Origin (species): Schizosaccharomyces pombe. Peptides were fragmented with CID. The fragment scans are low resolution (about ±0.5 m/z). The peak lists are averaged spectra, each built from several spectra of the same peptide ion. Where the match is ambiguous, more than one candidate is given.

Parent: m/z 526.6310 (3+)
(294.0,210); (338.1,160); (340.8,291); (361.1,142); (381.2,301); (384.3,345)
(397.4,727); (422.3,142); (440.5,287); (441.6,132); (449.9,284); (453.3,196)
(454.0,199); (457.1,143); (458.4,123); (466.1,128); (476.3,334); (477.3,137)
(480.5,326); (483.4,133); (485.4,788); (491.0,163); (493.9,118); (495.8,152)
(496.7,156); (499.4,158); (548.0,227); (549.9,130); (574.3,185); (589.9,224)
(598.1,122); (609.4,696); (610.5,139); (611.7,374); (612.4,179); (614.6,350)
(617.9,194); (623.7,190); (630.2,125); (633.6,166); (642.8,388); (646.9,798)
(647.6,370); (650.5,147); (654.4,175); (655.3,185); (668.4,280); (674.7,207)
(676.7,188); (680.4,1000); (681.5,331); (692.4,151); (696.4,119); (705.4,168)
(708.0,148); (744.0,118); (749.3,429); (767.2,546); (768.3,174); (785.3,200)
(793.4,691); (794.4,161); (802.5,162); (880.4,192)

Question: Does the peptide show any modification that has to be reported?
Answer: None.

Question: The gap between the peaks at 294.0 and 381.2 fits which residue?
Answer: Between the peaks lies a gap of 87.2, matching serine (S), for which the residue mass is 87.0.

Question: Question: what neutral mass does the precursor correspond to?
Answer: 1576.871 Da. Working: subtract the proton mass 1.00728 from the m/z, then multiply by 3.

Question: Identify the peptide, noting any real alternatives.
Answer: EIIQSTIIAEVSFK (99%)

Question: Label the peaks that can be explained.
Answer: 294.0 -> y2+, 381.2 -> y3+, 384.3 -> b7-H2O++, 397.4 -> y7++, 449.9 -> b8++, 454.0 -> y8++, 476.3 -> b9-H2O++, 480.5 -> y4+, 485.4 -> b9++, 548.0 -> y10++, 549.9 -> b10++, 609.4 -> y5+, 610.5 -> y5+ iso1, 611.7 -> y11++, 642.8 -> b12++, 654.4 -> b6-H2O+, 655.3 -> b6-NH3+, 668.4 -> y12++, 680.4 -> y6+, 681.5 -> y6+ iso1, 793.4 -> y7+, 794.4 -> y7+ iso1

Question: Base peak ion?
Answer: The peak at m/z 680.4 is y6+: the last 6 residues (AEVSFK), charge 1+.

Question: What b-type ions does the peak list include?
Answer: b8, b9, b10 and b12.

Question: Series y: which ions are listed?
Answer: y2, y3, y4, y5, y6, y7, y8, y10, y11 and y12.

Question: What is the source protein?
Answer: Methylenetetrahydrofolate reductase 2 (met11, O74927), residues 570 to 583.